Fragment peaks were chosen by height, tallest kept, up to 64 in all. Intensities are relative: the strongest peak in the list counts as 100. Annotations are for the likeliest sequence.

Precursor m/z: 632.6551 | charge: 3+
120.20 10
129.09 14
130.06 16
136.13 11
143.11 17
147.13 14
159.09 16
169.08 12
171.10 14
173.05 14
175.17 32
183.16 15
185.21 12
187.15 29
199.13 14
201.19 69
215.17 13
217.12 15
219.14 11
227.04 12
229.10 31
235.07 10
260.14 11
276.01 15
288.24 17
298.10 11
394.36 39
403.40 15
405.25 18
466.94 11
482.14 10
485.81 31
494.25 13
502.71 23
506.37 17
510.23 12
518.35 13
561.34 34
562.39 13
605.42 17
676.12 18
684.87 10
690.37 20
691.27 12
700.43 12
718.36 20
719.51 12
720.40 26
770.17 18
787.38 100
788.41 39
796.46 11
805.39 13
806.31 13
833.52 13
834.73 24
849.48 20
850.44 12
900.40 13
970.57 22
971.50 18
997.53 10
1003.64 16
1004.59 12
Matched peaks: y1 +R (175.17), y4 +AWE (561.34), y5 +E (690.37), y6 +P (787.38), y6^2 (394.36), y7 +I (900.40), b2 +SL (201.19), b5 +PHA (506.37), b6 +V (605.42), b8 +LM (849.48), b2-H2O (183.16), b7-H2O (700.43), W immonium (159.09), y4 isotope (562.39), y5 isotope (691.27), y6 isotope (788.41), b8 isotope (850.44)
Likeliest peptide: SLPHAVLMM(ox)IPEAWER
Match probability: 90%
Other candidates: SLPHAVLM(ox)MIPEAWER (10%)
Too few site-determining ions to place the modification firmly.
PTMs: oxidation on M9
Elemental formula: C85H134N22O23S2
Matched intensity: 40%
Bond coverage: 9 of 15
Precursor neutral mass: 1894.943 Da

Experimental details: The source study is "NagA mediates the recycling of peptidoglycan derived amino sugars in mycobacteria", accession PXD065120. Species: Mycolicibacterium smegmatis. Peptides were generated by digestion with trypsin. Measured on Orbitrap Fusion. Low-resolution MS/MS; allow 0.5 m/z on fragment masses.